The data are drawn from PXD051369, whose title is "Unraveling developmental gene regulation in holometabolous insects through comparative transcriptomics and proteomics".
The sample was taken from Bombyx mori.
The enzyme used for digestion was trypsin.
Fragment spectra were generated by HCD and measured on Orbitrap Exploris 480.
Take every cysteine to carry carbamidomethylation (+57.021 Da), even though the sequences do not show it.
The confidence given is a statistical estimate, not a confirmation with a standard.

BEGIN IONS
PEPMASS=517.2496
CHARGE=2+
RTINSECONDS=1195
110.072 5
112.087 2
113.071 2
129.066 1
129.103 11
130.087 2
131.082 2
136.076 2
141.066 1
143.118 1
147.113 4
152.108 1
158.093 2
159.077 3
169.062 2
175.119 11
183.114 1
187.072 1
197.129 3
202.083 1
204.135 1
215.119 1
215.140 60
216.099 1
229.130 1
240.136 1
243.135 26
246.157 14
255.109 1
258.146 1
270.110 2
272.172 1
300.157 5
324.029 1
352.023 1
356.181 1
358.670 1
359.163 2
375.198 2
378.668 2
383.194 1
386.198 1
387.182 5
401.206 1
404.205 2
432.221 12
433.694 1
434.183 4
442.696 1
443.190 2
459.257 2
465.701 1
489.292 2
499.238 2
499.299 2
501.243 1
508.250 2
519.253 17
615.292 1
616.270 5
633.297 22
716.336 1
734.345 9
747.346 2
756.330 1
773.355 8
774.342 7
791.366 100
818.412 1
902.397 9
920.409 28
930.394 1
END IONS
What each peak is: 175.119: y1 +R, 246.157: y2 +A, 375.198: y3 +E, 432.221: y4 +G, 519.253: y5 +S, 633.297: y6 +N, 734.345: y7 +T, 791.366: y8 +G, 920.409: y9 +E, 243.135: b2 +LE, 300.157: b3 +G, 401.206: b4 +T, 158.093: y1-NH3, 229.130: y2-NH3, 501.243: y5-H2O, 615.292: y6-H2O, 616.270: y6-NH3, 716.336: y7-H2O, 358.670: y7-H2O++, 359.163: y7-NH3++, 773.355: y8-H2O, 774.342: y8-NH3, 387.182: y8-H2O++, 902.397: y9-H2O, 383.194: b4-H2O, 215.140: a2, 508.250: p-H2O++, 131.082: internal GT-CO, 141.066: internal GT-H2O, 159.077: internal GT, 169.062: internal EG-H2O, 187.072: internal EG, 202.083: internal NS, 216.099: internal TN, 112.087: R-NH3 immonium
ID: LEGTNSGEAR, probability 0.99
Bonds covered: 9 of 9 | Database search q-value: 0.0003 | From protein: Succinate--CoA ligase [GDP-forming] subunit beta, mitochondrial (101740061, A0A8R1WKZ5) | Location: 384-393